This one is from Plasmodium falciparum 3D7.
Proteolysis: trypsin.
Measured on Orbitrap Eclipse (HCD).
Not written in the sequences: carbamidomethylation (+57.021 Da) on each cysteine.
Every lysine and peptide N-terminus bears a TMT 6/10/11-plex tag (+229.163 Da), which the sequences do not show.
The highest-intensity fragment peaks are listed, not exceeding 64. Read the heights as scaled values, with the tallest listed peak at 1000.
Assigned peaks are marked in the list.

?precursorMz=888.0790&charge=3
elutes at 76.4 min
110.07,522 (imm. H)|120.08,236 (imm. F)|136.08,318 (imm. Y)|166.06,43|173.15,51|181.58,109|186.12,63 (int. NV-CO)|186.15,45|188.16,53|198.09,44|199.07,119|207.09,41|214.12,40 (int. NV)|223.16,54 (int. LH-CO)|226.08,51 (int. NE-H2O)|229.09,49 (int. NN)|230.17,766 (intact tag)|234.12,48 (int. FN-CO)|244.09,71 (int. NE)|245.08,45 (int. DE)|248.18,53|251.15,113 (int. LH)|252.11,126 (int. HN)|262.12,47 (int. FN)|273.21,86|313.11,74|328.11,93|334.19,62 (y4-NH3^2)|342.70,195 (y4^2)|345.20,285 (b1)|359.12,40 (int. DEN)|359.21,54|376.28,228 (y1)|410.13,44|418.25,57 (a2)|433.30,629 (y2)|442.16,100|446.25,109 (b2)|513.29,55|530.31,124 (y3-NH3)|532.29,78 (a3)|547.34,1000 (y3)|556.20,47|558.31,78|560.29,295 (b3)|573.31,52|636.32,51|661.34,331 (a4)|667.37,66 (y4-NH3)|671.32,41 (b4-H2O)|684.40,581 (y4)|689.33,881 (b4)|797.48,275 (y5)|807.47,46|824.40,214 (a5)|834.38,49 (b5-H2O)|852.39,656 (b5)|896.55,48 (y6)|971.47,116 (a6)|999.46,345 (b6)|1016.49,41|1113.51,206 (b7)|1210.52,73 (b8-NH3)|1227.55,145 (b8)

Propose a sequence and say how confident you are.
DTNEYFNNT[Phospho]DENVLHNGK (prob. 99%)

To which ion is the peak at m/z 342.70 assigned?
m/z 342.70 = y4^2; the last 4 residues (HNGK), charge 2+.

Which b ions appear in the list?
b1, b2, b3, b4, b5, b6, b7 and b8.